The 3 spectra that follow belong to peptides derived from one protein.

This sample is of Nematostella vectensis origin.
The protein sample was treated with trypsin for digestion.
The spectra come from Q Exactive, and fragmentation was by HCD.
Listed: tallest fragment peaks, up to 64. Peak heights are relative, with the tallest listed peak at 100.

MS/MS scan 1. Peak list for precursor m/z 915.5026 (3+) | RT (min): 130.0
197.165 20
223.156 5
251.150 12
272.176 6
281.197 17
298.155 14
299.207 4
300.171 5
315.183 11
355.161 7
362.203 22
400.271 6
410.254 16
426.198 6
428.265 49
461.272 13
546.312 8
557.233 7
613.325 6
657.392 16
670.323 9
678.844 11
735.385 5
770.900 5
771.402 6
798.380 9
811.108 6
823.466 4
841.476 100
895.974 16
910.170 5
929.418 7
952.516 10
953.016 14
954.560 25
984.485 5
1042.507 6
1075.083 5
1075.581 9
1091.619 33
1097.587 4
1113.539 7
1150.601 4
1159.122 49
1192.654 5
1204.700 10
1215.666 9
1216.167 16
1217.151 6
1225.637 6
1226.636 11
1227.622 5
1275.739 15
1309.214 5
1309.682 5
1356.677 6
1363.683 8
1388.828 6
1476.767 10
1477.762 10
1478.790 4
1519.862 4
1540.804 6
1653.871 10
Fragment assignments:
mz,ion
841.476,y8
428.265,b3
1159.122,y22^2+
1091.619,y10
954.560,y9
362.203,y3
1216.167,y23^2+ iso1
895.974,b16^2+
410.254,b3-H2O
657.392,y6
1275.739,y12
298.155,b2-NH3
953.016,b17^2+ iso1
461.272,y4
251.150,int IH
678.844,b12^2+
315.183,b2
952.516,b17^2+
1653.871,b15
1204.700,y11
1215.666,y23^2+
670.323,b12-NH3^2+
1075.581,y20^2+ iso1
546.312,y10^2+
355.161,int PAGE
1388.828,y13
400.271,a3
1225.637,b11
272.176,int WL-CO
1356.677,b12
1540.804,b14
426.198,int PAGEA
613.325,b11^2+
771.402,b14^2+ iso1
770.900,b14^2+
300.171,int WL
1075.083,y20^2+
735.385,b13^2+
223.156,int IH-CO
1097.587,b10
823.466,y8-H2O
1519.862,y14
1150.601,y22-NH3^2+
What it could be:
#1 KWLPAGEAMLQMIAIHLPSPVVSQK - 99%

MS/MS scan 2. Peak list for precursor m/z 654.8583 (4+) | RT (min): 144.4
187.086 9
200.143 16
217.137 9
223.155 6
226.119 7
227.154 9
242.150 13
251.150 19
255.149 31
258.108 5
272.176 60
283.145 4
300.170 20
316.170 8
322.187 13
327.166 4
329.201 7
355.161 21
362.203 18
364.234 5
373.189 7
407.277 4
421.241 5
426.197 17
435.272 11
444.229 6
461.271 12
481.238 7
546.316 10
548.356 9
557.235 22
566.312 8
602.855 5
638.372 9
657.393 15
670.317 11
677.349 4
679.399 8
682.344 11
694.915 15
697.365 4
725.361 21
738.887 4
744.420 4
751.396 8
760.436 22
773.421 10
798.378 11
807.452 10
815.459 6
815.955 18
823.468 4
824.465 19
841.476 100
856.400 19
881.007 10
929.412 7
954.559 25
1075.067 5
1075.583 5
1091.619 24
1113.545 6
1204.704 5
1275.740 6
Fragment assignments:
mz,ion
841.476,y8
272.176,a2
954.559,y9
1091.619,y10
557.235,int PAGEAM
760.436,y14^2+
355.161,int PAGE
725.361,b7
300.170,b2
251.150,int IH
824.465,y15^2+
856.400,b8
815.955,y15-NH3^2+
362.203,y3
426.197,int PAGEA
694.915,y13^2+
657.393,y6
242.150,int LQ
322.187,int AIH
461.271,y4
435.272,int IAIH
546.316,y10^2+
881.007,y16^2+
638.372,y12^2+
316.170,int AML
373.189,int MLQ
329.201,y6^2+
226.119,int PAG
223.155,int IH-CO
1275.740,y12
815.459,y15-H2O^2+
444.229,int AMLQ
364.234,int IHL
602.855,y11^2+
258.108,int AGE
1204.704,y11
421.241,y8^2+
744.420,y7
823.468,y8-H2O
697.365,a7
What it could be:
#1 WLPAGEAMLQMIAIHLPSPVVSQK - 99%

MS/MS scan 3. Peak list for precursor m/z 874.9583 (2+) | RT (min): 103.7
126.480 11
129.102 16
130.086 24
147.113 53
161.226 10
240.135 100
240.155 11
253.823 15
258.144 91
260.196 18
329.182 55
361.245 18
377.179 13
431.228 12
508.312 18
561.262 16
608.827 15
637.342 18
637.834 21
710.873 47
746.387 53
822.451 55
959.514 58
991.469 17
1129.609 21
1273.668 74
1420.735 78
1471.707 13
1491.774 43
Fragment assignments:
mz,ion
240.135,b3-H2O
258.144,b3
1420.735,y13
1273.668,y12
959.514,y8
329.182,b4
822.451,y7
746.387,y14^2+
147.113,y1
710.873,y13^2+
1491.774,y14
130.086,y1-NH3
1129.609,y10
260.196,y2
637.342,y12^2+
508.312,y4
361.245,y3
129.102,y1-H2O
608.827,y11^2+
1471.707,b15-H2O
What it could be:
#1 GTVAFGSGLHGWAFTLK - 99%

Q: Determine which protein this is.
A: Tr-type G domain-containing protein (NEMVEDRAFT_v1g162182, A7RSB9).

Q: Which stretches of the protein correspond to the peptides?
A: GTVAFGSGLHGWAFTLK (199-215), KWLPAGEAMLQMIAIHLPSPVVSQK (314-338), WLPAGEAMLQMIAIHLPSPVVSQK (315-338).

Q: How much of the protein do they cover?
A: Covered residues: 42/831 (5%).